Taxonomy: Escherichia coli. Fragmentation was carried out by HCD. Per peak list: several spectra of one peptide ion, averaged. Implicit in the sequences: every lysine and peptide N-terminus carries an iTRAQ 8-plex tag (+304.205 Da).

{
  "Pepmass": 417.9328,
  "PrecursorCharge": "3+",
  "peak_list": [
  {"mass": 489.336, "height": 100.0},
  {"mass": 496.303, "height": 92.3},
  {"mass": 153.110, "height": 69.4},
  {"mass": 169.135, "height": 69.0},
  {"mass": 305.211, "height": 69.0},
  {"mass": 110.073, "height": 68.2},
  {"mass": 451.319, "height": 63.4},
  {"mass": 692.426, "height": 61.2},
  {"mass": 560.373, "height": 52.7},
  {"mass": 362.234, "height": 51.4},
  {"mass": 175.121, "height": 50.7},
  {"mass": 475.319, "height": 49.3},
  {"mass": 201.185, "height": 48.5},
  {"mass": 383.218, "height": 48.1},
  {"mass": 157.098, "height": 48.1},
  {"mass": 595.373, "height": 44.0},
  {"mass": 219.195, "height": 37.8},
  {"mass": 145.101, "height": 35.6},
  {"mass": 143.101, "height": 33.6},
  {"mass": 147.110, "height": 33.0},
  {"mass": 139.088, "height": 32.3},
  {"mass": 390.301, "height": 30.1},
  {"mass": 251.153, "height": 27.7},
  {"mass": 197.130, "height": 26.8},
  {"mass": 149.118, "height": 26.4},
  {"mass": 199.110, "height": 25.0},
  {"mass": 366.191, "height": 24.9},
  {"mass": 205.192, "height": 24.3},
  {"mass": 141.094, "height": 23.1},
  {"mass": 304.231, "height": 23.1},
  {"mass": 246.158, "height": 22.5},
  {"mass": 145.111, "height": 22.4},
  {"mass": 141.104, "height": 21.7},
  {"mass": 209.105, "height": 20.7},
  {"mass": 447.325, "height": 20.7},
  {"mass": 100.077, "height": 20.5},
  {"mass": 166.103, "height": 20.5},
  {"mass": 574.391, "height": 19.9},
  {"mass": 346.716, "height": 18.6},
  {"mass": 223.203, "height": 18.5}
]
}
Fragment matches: 175.121 -> y1; 246.158 -> y2; 383.218 -> y3; 496.303 -> y4; 595.373 -> y5; 692.426 -> y6; 346.716 -> y6^2; 489.336 -> b2; 560.373 -> b3; 366.191 -> y3-17; 390.301 -> a1; 110.073 -> imm H; 305.211 -> whole tag
Possible identities:
#1 LAAPVLHAR | confident
PTMs: only the fixed ones
Chemical formula: C50[13C]7H98N17[15N]O13
Bond coverage: 7 of 8